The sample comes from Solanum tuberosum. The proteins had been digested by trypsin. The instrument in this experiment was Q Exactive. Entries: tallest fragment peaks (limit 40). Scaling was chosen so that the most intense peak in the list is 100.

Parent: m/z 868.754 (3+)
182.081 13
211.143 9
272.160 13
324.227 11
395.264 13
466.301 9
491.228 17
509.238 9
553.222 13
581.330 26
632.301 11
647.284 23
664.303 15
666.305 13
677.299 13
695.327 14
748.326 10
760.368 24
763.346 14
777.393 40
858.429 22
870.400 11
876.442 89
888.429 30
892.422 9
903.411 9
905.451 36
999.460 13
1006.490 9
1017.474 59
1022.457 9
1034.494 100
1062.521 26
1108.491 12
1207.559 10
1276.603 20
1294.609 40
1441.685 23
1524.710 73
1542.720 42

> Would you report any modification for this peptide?
No reportable modification.

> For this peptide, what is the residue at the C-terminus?
Y (tyrosine).

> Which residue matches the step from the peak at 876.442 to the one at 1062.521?
The step is 186.079; tryptophan (W) has residue mass 186.079 and matches it.

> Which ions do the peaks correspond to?
182.081: y1
211.143: internal-PL
272.160: b3
324.227: internal-PLI
395.264: internal-PLIA
466.301: internal-PLIAA
509.238: internal-PYFT
553.222: y6
581.330: internal-PLIAAD
647.284: b6-NH3
666.305: y7
760.368: b7-NH3
777.393: b7
858.429: y9-H2O
876.442: y9
888.429: b8-NH3
905.451: b8
1017.474: b9-NH3
1034.494: b9
1062.521: y10
1276.603: b11-H2O
1294.609: b11
1441.685: b12
1524.710: b13-H2O
1542.720: b13

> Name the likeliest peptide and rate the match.
1. SALMFNLQEPYFTWPLIAADGGY (prob. 99%)

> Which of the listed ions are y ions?
y1, y6, y7, y9 and y10.

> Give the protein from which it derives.
Maltose/maltodextrin-binding periplasmic protein (malE, P0AEX9, Escherichia coli), residues 171 to 193.

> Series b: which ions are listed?
b3, b7, b8, b9, b11, b12 and b13.